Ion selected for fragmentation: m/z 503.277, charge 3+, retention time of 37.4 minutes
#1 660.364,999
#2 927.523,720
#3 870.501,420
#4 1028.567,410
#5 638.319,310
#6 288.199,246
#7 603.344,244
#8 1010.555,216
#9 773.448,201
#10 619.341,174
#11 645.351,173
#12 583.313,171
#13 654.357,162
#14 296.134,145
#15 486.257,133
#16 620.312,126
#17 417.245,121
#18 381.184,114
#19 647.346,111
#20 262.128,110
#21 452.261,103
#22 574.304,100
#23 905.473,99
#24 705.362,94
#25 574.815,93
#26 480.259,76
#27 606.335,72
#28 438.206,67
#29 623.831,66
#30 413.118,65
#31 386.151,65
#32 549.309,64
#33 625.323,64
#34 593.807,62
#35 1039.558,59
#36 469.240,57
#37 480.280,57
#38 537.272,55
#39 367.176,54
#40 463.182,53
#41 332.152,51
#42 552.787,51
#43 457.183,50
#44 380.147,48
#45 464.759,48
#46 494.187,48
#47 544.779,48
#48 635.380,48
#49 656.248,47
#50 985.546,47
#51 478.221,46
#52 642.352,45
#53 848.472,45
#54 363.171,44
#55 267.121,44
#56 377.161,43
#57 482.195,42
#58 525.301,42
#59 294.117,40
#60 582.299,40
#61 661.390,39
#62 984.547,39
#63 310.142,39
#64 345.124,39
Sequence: TVAAHTGPLGVSELR
Confidence: 99%
Molecular formula: C65H110N20O21
Calculated mass: 1506.8154 Da
Matched intensity: 70%
Backbone bonds with an ion: 10 of 14
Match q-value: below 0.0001
Peak identities: [(288.199, "y2"), (296.134, "internal HTG"), (381.184, "internal AAHT"), (417.245, "y3"), (452.261, "a5"), (480.259, "b5"), (486.257, "y4-H2O"), (574.304, "y11-H2O^2"), (574.815, "y11-NH3^2"), (583.313, "y11^2"), (603.344, "y5"), (620.312, "b7-H2O"), (638.319, "b7"), (642.352, "y6-H2O"), (645.351, "y13-H2O^2"), (654.357, "y13^2"), (660.364, "y6"), (773.448, "y7"), (848.472, "b9"), (870.501, "y8"), (905.473, "b10"), (927.523, "y9"), (1010.555, "y10-H2O"), (1028.567, "y10")]

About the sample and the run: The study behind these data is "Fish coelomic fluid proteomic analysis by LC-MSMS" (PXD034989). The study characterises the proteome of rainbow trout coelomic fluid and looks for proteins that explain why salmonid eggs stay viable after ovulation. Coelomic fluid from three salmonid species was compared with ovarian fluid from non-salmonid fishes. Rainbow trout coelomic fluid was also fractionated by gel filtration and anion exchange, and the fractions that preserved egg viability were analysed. The digesting enzyme was trypsin. Measured on timsTOF Pro.